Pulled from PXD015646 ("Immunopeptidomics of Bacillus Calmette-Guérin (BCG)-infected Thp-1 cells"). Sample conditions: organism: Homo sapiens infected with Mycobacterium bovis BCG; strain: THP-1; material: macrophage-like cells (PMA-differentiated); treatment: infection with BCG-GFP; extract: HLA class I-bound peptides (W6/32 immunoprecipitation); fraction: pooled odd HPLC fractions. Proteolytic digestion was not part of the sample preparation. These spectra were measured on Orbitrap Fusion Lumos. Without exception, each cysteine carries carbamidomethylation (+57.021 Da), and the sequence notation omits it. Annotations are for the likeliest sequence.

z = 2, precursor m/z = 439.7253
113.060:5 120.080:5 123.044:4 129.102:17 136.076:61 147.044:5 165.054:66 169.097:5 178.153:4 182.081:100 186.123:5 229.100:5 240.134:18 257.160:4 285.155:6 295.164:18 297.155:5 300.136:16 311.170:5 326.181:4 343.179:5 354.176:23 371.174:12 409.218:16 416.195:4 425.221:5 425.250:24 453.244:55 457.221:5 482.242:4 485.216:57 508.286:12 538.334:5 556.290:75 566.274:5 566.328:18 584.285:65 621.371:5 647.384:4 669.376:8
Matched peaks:
- 136.076: imm Y
- 169.097: internal PA
- 182.081: y1
- 229.100: b2
- 240.134: internal PAA
- 285.155: internal AGGV
- 295.164: y2
- 297.155: internal PAAG
- 300.136: b3
- 343.179: a4
- 354.176: internal PAAGG
- 371.174: b4
- 453.244: internal PAAGGV
- 457.221: a6
- 485.216: b6
- 556.290: a7
- 566.274: b7-H2O
- 584.285: b7
Candidates: {"MPAAGGVLY": "99%"}
Modifications: none
Elemental formula: C40H63N9O11S
Matched intensity: 70%
Backbone bonds with an ion: 6 of 8
Observed mass: 877.436 Da
Residues the ladder does not order: M1-P2